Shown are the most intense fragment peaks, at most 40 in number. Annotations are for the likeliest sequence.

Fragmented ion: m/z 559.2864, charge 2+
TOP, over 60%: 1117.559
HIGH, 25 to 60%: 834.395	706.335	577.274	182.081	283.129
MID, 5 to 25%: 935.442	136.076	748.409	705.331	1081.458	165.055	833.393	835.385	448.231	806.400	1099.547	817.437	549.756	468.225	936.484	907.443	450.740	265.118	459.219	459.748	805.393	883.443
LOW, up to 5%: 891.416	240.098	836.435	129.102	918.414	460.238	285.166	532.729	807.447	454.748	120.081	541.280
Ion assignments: 120.08 -> immonium F, 136.08 -> immonium Y, 182.08 -> y1, 265.12 -> y2-H2O, 283.13 -> y2, 459.75 -> b8-H2O^2, 460.24 -> b8-NH3^2, 748.41 -> b6, 817.44 -> b7-H2O, 936.48 -> b8, 1117.56 -> p
Putative peptide: RKTFSQSTY [fairly high]
Formula: C49H76N14O16
Theoretical neutral mass: 1116.5564 Da
Precursor error: +1.7 ppm
Matched intensity: 42%
Protein match: Zinc finger protein 184 (ZNF184, Q99676)
Observed mass: 1116.558 Da
Order taken from the database: R1-Q6
Further peaks fit a co-eluting peptide: RQYEQQTY [z=2] - 285.17 -> b2, 448.23 -> b3, 577.27 -> b4, 705.33 -> b5, 833.39 -> b6

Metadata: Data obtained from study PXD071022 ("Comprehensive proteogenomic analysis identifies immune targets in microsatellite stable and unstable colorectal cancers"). Organism(s): Homo sapiens. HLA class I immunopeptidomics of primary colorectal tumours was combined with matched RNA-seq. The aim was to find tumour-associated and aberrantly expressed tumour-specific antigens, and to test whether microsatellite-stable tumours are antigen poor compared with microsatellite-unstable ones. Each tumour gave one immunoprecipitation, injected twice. Sample details: material: primary tumor tissue (colon); clinical group: colorectal adenocarcinoma; extract: HLA class I peptides (W6/32 immunoprecipitation). Sample preparation did not include digestion with a protease. Acquired on Orbitrap Ascend.